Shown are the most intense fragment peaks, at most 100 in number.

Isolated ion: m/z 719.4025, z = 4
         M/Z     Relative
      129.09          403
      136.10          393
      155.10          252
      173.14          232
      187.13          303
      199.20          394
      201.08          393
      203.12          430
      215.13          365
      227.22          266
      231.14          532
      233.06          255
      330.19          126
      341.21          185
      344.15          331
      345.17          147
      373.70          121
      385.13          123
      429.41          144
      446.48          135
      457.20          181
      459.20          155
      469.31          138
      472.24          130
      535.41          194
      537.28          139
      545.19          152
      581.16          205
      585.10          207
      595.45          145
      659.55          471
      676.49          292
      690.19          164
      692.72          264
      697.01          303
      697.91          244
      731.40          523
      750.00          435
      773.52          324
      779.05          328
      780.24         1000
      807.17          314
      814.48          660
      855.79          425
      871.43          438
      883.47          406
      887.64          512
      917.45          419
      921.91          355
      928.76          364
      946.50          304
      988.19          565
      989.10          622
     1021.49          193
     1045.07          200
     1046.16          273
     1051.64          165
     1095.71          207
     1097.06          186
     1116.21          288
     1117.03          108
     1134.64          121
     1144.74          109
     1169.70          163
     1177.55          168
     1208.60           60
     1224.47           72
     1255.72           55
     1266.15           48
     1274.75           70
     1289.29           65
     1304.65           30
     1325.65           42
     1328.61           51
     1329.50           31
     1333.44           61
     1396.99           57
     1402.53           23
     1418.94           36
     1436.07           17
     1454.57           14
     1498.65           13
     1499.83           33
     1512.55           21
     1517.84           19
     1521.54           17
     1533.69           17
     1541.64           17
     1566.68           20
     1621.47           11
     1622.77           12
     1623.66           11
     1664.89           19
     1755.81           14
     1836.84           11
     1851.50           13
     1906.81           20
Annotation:
814.48,y13^2
887.64,y22^3
871.43,y14^2
750.00,y12^2
883.47,b15-18^2
215.13,b2
773.52,b7
187.13,a2
676.49,y11^2
1116.21,y18^2
581.16,y14^3
1021.49,b9
1051.64,y17^2
595.45,y5-18
429.41,b4
385.13,y3
1134.64,b10
Peptide call: ITLTSKEFTLLEFFLRHQGEVLPR
Estimated confidence: 99%
Elemental formula: C134H212N34O36; Calculated mass: 2873.5803 Da; Precursor mass error: +0.2 ppm; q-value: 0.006; Neutral mass: 2873.581 Da

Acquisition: Proteins were proteolysed with trypsin. Acquisition: HCD on Orbitrap Fusion. Fragment m/z values are accurate only to about 0.5.